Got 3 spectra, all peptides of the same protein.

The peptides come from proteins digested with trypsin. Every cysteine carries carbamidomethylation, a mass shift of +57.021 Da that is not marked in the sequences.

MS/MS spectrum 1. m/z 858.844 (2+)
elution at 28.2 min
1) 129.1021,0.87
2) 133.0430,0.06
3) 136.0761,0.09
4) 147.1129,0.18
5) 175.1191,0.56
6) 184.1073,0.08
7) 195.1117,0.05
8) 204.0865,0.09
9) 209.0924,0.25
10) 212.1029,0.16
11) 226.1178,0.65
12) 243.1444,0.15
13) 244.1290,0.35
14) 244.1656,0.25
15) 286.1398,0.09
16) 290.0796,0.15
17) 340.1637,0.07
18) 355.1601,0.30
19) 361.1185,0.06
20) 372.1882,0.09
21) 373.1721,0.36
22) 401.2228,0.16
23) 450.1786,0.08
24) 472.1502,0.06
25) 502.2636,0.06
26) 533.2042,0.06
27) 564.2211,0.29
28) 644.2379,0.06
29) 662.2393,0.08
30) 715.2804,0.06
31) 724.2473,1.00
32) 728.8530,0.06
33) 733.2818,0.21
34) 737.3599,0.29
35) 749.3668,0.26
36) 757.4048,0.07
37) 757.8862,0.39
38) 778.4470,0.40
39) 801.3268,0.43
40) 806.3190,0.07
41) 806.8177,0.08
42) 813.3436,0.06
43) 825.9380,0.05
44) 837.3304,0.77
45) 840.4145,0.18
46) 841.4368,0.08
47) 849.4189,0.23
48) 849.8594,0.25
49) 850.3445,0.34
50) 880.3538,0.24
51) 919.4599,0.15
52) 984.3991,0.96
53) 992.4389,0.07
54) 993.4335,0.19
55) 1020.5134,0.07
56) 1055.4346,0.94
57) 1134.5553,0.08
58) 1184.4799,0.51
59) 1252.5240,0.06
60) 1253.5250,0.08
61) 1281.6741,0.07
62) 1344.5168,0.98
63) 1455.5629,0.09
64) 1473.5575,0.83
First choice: N[Deamidated]KECEAFICNCDR 0.99
Fragment matches: 175.1191: y1; 450.1786: y3; 564.2211: y4; 724.2473: y5; 837.3304: y6; 984.3991: y7; 1055.4346: y8; 1184.4799: y9; 1344.5168: y10; 1473.5575: y11; 801.3268: y12++; 244.1290: b2; 373.1721: b3; 533.2042: b4; 662.2393: b5; 733.2818: b6; 880.3538: b7; 993.4335: b8; 1455.5629: y11-H2O; 226.1178: b2-H2O; 355.1601: b3-H2O; 644.2379: b5-H2O; 715.2804: b6-H2O; 850.3445: precursor-NH3++; 290.0796: internal-EC; 361.1185: internal-CEA; 133.0430: immonium C(cam)

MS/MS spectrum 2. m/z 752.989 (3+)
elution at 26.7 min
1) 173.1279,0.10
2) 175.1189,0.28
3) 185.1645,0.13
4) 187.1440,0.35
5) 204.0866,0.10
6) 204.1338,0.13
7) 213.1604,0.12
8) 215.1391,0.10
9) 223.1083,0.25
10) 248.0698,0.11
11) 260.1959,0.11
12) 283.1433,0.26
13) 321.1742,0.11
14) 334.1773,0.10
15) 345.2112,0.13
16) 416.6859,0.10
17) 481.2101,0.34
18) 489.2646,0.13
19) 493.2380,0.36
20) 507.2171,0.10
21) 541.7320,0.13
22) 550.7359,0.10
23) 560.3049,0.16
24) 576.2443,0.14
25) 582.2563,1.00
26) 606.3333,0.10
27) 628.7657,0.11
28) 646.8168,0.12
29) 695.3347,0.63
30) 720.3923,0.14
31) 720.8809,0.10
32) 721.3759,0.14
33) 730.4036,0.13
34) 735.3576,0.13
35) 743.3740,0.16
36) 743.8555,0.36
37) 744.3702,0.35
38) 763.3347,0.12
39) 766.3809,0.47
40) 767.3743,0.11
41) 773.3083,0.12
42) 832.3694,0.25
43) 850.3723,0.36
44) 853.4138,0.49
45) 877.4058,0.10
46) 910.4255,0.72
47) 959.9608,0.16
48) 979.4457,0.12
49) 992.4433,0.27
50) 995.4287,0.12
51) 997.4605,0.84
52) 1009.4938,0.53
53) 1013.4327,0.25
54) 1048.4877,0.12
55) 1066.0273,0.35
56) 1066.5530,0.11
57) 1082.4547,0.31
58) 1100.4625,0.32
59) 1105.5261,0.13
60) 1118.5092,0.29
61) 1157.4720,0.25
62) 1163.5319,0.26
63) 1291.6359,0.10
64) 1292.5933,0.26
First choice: PYTHTYSYSCSGSAITCSSK 0.99
Fragment matches: 321.1742: y3; 481.2101: y4; 582.2563: y5; 695.3347: y6; 766.3809: y7; 853.4138: y8; 910.4255: y9; 997.4605: y10; 1157.4720: y11; 763.3347: b6; 850.3723: b7; 1013.4327: b8; 507.2171: b8++; 1100.4625: b9; 550.7359: b9++; 979.4457: y10-H2O; 832.3694: b7-H2O; 416.6859: b7-H2O++; 995.4287: b8-H2O; 1082.4547: b9-H2O; 541.7320: b9-H2O++; 334.1773: a3; 187.1440: internal-IT-CO; 215.1391: internal-IT; 248.0698: internal-SC

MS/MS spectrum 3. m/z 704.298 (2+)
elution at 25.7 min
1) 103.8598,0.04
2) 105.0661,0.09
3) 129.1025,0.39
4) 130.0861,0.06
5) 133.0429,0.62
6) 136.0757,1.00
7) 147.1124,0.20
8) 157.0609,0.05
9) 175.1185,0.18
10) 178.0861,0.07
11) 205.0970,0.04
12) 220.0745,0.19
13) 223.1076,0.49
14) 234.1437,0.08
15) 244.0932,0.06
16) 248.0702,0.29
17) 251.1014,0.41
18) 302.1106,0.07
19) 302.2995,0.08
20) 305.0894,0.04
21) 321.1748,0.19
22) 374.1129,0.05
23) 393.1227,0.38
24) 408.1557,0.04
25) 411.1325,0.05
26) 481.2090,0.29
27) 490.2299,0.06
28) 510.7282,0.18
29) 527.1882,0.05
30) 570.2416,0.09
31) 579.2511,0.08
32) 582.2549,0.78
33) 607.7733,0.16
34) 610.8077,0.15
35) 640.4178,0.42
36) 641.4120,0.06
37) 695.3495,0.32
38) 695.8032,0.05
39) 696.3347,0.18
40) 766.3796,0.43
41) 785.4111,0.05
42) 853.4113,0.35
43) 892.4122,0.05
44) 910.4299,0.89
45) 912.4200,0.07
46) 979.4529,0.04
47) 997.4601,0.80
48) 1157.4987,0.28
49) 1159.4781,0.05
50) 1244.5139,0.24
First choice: YSCSGSAITCSSK 0.99
Fragment matches: 147.1124: y1; 234.1437: y2; 321.1748: y3; 481.2090: y4; 582.2549: y5; 695.3495: y6; 766.3796: y7; 853.4113: y8; 910.4299: y9; 997.4601: y10; 1157.4987: y11; 579.2511: y11++; 1244.5139: y12; 251.1014: b2; 411.1325: b3; 129.1025: y1-H2O; 130.0861: y1-NH3; 892.4122: y9-H2O; 979.4529: y10-H2O; 490.2299: y10-H2O++; 570.2416: y11-H2O++; 393.1227: b3-H2O; 223.1076: a2; 220.0745: internal-SC-CO; 248.0702: internal-SC; 305.0894: internal-CSG; 133.0429: immonium C(cam); 136.0757: immonium Y

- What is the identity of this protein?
  Phospholipase A2 (PLA2G1B, P04054, Homo sapiens).

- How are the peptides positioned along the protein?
  PYTHTYSYSCSGSAITCSSK (90-109), YSCSGSAITCSSK (97-109), NKECEAFICNCDR (110-122).

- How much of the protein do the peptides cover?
  In residues: 33 of 148, or 22%.